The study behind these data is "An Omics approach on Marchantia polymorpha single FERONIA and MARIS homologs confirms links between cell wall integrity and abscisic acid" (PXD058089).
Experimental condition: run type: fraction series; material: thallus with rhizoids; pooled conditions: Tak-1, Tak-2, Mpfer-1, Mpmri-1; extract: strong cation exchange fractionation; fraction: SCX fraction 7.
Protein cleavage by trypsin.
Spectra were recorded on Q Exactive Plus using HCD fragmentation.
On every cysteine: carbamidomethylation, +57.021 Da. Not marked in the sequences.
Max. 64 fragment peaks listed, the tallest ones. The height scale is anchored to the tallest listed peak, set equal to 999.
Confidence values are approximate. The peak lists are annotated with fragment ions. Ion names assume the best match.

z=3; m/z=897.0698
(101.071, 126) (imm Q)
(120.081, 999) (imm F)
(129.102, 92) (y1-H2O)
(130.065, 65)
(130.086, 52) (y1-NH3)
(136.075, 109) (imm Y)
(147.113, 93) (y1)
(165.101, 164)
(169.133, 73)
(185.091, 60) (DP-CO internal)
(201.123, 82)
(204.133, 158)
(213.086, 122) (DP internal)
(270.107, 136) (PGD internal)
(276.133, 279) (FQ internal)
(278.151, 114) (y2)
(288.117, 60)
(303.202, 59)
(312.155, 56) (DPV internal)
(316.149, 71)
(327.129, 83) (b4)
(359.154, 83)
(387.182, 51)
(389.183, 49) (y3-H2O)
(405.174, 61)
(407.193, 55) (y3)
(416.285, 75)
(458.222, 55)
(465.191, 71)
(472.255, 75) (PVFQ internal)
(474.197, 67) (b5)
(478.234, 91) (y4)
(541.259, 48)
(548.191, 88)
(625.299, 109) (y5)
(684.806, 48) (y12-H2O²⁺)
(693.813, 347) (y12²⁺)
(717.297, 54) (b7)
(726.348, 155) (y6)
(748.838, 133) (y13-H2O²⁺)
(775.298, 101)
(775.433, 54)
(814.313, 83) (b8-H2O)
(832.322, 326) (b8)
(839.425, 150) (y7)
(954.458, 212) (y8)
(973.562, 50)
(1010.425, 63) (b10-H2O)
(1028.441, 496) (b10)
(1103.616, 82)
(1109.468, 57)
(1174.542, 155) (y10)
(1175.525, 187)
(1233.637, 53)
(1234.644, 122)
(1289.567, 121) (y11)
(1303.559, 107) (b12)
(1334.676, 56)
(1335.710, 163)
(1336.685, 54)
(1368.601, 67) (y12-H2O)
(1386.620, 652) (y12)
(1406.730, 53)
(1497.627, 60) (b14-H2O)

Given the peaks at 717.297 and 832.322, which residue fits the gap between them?
Spacing 115.025 -> aspartate (D), residue mass 115.027.

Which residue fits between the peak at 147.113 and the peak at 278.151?
The observed gap, 131.038, agrees with the residue mass of methionine (M), 131.040.

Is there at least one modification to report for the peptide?
No, none.

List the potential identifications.
GPGDFGWDPVFQPDGYDLTFAEMK
P(correct): 0.98
Likely also present: VTDAATMEVVEMVLVGK/2 at m/z 896.47, with 201.123 -> b2, 204.133 -> y2, 303.202 -> y3, 316.149 -> b3, 416.285 -> y4, 458.222 -> b5, 775.433 -> y7